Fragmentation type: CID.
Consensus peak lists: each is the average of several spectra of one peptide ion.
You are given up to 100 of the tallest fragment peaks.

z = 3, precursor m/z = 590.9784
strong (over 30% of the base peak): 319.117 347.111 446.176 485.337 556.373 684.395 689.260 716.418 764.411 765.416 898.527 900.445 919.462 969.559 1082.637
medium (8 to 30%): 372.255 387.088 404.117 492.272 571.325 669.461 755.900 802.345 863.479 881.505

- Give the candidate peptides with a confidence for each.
  DQC(+57.02)WVLADNLALKPK
Assignment confidence: 99%

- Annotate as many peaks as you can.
  556.37 → y5
969.56 → y9
1082.64 → y10
689.26 → b5
898.53 → y8
446.18 → int(C(+57.02)WV)
764.41 → y13++
347.11 → int(C(+57.02)W)
319.12 → int(C(+57.02)W-CO)
485.34 → y4
684.40 → y12++
404.12 → b3
755.90 → y13-NH3++
669.46 → y6
372.26 → y3
802.35 → b6
387.09 → b3-NH3

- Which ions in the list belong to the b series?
  b3, b5 and b6.

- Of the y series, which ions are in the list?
  y3, y4, y5, y6, y8, y9, y10, y12 and y13.